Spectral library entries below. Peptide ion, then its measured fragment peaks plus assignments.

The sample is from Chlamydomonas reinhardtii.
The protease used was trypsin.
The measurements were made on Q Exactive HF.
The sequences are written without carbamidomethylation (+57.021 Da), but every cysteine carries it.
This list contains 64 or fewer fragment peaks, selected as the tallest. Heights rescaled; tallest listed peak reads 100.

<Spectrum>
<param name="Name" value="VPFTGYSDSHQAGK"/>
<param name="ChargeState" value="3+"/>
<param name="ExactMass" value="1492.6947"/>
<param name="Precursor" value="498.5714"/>
<mz_array>120.08 129.10 130.09 136.08 147.11 159.08 175.12 186.13 195.11 197.13 217.13 219.14 221.13 244.17 245.13 249.12 251.10 255.14 270.65 272.17 292.17 303.69 313.23 314.16 343.21 383.72 384.59 389.21 412.26 414.20 434.21 449.26 455.27 471.30 486.27 488.26 509.30 525.23 540.28 550.30 552.33 559.30 584.31 595.36 606.36 622.31 625.35 627.32 629.37 673.28 703.41 703.42 718.39 742.34 759.34 769.42 771.40 800.47 829.38 944.46 955.51 993.58 1049.47 1150.52</mz_array>
<intensity_array>12 30 8 28 12 8 26 4 6 7 21 10 6 5 7 7 6 6 5 9 5 5 6 9 11 6 8 8 16 19 8 22 26 62 9 25 30 11 11 10 14 12 32 21 66 16 13 24 22 5 59 22 5 24 18 17 11 65 100 27 8 78 85 47</intensity_array>
<assignment>"F immonium" "y1-18" "y1-17" "Y immonium" "y1" "" "" "y2-18" "" "b2" "" "" "" "" "" "" "" "" "y5^2" "" "" "" "" "y6^2" "" "" "" "" "" "" "" "" "" "" "" "" "" "y10^2" "y5" "" "" "" "" "" "" "" "" "y6" "" "" "" "" "" "y7" "" "" "" "" "y8" "" "" "" "y10" "y11"</assignment>
</Spectrum>
Match probability: 99%